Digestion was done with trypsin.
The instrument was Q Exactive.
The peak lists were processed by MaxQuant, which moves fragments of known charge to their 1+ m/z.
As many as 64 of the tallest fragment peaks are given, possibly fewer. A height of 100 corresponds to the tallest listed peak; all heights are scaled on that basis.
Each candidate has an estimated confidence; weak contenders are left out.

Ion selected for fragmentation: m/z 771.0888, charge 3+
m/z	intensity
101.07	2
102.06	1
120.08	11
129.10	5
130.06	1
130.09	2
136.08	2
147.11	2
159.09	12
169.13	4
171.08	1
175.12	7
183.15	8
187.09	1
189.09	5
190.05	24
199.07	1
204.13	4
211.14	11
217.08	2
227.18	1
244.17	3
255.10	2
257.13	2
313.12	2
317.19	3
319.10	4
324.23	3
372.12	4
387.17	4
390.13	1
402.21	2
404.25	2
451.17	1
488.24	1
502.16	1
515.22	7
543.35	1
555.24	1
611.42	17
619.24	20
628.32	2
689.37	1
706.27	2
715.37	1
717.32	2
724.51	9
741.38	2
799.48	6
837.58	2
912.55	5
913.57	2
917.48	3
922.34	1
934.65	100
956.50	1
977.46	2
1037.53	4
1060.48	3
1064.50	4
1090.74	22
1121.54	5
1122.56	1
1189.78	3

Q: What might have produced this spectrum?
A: (+42.01)-M(+15.99)ESNVSDTSLVGVPLLPLILR
Reliability: confident

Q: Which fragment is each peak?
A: y1 175.12 | y5 611.42 | y6 724.51 | y7 837.58 | y8 934.65 | y10 1090.74 | y11 1189.78 | b1 190.05 | b2 319.10 | b5 619.24 | b6 706.27 | b8 922.34 | b2-CH4SO 255.10 | b4-H2O 502.16 | b5-CH4SO 555.24 | int. TS-H2O 171.08 | int. PL-CO 183.15 | int. TS 189.09 | int. ES-H2O 199.07 | int. PL 211.14 | int. ES 217.08 | int. LL 227.18 | int. PLL 324.23 | E immonium 102.06

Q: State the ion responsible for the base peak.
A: mz=934.65; ion=y8; description=the last 8 residues (PLLPLILR), charge 1+

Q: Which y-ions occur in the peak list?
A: y1, y5, y6, y7, y8, y10 and y11.

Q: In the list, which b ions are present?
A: b1, b2, b5, b6 and b8.